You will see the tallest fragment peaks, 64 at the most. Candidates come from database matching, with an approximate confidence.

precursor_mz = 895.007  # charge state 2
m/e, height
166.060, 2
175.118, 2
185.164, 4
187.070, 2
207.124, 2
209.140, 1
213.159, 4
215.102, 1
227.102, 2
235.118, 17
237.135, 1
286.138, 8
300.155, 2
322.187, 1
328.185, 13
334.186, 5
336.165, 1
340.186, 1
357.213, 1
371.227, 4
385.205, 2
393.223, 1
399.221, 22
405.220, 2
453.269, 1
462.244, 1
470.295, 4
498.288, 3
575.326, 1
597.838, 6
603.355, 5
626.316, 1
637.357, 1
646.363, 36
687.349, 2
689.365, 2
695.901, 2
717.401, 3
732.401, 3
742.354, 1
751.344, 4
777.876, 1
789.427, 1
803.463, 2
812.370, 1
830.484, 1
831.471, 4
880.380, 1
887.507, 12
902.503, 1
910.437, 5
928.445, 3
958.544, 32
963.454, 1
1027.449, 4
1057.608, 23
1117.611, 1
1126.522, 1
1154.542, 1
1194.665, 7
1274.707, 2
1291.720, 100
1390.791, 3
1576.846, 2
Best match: LVDAVPHVAGLNPLAFR
Conf.: near certain
Monoisotopic mass: 1788.0046 Da
Matched intensity: 89%
Cleavages seen: 14 of 16
Peak identities: 1291.720 is y12+, 646.363 is y12++, 958.544 is y9+, 1057.608 is y10+, 399.221 is b4+, 235.118 is internal PH, 328.185 is b3+, 887.507 is y8+, 286.138 is internal VDA, 1194.665 is y11+, 597.838 is y11++, 603.355 is y5+, 334.186 is internal VPH, 185.164 is a2+, 371.227 is a4+, 470.295 is a5+, 213.159 is b2+, 831.471 is b8+, 732.401 is b7+, 717.401 is y6+, 498.288 is b5+, 1390.791 is y13+, 385.205 is internal VDAV, 695.901 is y13++, 405.220 is internal AVPH, 1274.707 is y12-NH3+, 207.124 is internal PH-CO, 187.070 is internal DA, 1576.846 is y15+, 175.118 is y1+, 902.503 is b9+, 393.223 is y3+, 322.187 is y2+, 209.140 is internal HV-CO, 462.244 is internal PHVAG, 575.326 is internal PHVAGL, 237.135 is internal HV, 830.484 is y7+, 215.102 is internal VD

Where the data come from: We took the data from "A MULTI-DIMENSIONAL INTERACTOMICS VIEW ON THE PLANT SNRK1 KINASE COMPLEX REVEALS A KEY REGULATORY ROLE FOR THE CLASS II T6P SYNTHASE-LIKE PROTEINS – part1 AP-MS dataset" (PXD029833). Species sampled: Arabidopsis thaliana. The protease here was trypsin.